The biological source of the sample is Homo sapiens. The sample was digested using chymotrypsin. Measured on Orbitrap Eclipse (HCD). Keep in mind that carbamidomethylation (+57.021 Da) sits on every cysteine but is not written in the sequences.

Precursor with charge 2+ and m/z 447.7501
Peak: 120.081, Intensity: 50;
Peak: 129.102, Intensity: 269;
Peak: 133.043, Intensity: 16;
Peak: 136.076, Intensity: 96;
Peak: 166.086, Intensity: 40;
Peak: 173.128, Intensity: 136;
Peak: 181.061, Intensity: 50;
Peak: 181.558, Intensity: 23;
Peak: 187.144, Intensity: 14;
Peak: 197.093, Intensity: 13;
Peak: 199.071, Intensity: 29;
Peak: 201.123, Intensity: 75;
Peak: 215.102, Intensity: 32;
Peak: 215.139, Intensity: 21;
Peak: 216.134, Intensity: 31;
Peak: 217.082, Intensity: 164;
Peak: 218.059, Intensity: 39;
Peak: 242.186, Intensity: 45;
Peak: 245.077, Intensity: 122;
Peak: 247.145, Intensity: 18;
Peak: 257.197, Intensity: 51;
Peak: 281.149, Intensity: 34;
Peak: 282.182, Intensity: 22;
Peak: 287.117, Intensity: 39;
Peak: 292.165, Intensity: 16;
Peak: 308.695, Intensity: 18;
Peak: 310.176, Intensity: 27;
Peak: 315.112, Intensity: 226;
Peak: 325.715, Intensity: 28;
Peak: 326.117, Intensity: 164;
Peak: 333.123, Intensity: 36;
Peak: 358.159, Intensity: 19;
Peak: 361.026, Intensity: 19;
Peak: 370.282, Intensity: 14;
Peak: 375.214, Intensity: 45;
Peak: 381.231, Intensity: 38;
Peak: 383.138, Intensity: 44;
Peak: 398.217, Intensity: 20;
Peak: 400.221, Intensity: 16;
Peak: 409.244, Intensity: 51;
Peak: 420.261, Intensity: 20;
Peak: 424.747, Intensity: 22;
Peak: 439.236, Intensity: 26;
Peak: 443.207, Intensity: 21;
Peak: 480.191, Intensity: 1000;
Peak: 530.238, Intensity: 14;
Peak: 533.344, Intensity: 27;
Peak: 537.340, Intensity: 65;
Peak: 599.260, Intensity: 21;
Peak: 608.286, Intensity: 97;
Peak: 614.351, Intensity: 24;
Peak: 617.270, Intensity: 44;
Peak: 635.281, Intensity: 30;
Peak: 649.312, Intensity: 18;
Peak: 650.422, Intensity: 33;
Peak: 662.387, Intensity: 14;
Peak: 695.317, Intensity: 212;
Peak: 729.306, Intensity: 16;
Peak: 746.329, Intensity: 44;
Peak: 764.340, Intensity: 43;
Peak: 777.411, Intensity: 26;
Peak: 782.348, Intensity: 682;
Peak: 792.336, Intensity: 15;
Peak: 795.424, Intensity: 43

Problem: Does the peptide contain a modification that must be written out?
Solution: None to report.

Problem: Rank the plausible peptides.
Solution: DEIKKYV
Match confidence: confident, 99%

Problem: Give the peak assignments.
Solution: 136.076 is imm Y, 217.082 is a2, 245.077 is b2, 281.149 is y2, 325.715 is y5++, 358.159 is b3, 381.231 is y6-H2O++, 409.244 is y3, 439.236 is parent-NH3++, 537.340 is y4, 614.351 is b5, 650.422 is y5, 777.411 is b6

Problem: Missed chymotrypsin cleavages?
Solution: missed=1; after Y6.

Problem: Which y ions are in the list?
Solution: y2, y3, y4 and y5.